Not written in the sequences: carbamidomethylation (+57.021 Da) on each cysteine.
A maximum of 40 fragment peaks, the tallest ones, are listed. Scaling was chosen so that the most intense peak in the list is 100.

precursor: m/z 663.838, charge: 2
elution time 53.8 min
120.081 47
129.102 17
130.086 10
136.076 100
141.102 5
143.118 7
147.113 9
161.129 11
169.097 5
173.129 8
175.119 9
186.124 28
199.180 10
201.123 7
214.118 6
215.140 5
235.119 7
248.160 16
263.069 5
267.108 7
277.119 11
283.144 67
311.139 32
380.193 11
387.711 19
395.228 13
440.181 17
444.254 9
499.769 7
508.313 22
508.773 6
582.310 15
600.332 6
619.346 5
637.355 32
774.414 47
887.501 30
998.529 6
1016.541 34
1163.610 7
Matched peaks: no assignments
Peptide call: unknown

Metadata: Experimental condition: organism: Metallosphaera javensis and Candidatus Micrarchaeota ARM-1; material: whole cells; treatment: co-culture with symbiont ARM-1. Digestion was done with trypsin. Instrument: Orbitrap Exploris 480 (fragmentation by HCD).